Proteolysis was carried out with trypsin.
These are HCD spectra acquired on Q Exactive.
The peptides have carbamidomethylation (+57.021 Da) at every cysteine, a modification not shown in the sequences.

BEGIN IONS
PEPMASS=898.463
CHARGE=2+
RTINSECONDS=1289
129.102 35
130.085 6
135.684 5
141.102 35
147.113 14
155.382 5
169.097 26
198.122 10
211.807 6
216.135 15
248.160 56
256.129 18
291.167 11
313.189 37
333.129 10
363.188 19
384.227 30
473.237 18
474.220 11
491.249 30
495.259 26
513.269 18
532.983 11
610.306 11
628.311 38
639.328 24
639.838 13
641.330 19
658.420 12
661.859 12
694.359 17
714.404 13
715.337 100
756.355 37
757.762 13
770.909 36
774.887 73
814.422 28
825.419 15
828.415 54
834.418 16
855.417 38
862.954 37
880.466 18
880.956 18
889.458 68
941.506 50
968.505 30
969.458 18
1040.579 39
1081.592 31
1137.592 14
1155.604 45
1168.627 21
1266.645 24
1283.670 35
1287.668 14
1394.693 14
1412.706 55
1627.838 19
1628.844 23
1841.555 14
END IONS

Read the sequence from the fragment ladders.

The neutral mass is 1794.911 Da for the 2+ precursor at m/z 898.463.

y series read C-terminus first; origin at water plus a proton (19.018):
y1 147.113: +128.095 = K
y2 248.160: +101.047 = T
y3 363.188: +115.028 = D
y4 491.249: +128.061 = Q
y5 628.311: +137.062 = H
y6 715.337: +87.026 = S
y7 828.415: +113.078 = L/I
y8 941.506: +113.091 = L/I
y9 1040.579: +99.073 = V
y10 1155.604: +115.025 = D
y11 1283.670: +128.066 = Q
y12 1412.706: +129.036 = E
y14 1627.838: +215.132 = possibly K + S (order not shown)
MH+ - last y ion: 168.08 = possibly A + P (order not shown)

The b series is read from the N-terminus and starts from a proton (1.007):
b2 169.097: +168.090 = possibly A + P (order not shown)
b3 256.129: +87.032 = S
b4 384.227: +128.098 = K
b5 513.269: +129.042 = E
b6 641.330: +128.061 = Q
b7 756.355: +115.025 = D
b8 855.417: +99.062 = V
b9 968.505: +113.088 = L/I
b10 1081.592: +113.087 = L/I
b11 1168.627: +87.035 = S

Result: [168.090]SKEQDVLLSHQDTK, incomplete where a mass is shown. Any L could be I.

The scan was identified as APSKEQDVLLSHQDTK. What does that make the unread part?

168.090: AP, 168.090 by calculation
The whole peptide comes to 1794.911 Da, against 1794.911 measured.

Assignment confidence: near certain
Ion assignments: y1-H2O (129.102) | y1-NH3 (130.085) | a2 (141.102) | y1 (147.113) | b2 (169.097) | internal SK (216.135) | y2 (248.160) | b3 (256.129) | internal PSK (313.189) | y3 (363.188) | b4 (384.227) | y4-H2O (473.237) | y4-NH3 (474.220) | y4 (491.249) | b5-H2O (495.259) | b5 (513.269) | y5-H2O (610.306) | y5 (628.311) | b6 (641.330) | y6 (715.337) | b7 (756.355) | y13²⁺ (770.909) | b14²⁺ (774.887) | y14²⁺ (814.422) | b15²⁺ (825.419) | y7 (828.415) | b8 (855.417) | y15²⁺ (862.954) | parent-H2O²⁺ (889.458) | y8 (941.506) | b9 (968.505) | y9 (1040.579) | b10 (1081.592) | y10-H2O (1137.592) | y10 (1155.604) | b11 (1168.627) | y11-NH3 (1266.645) | y11 (1283.670) | b12-H2O (1287.668) | y12-H2O (1394.693) | y12 (1412.706) | y14 (1627.838) | y14 isotope (1628.844)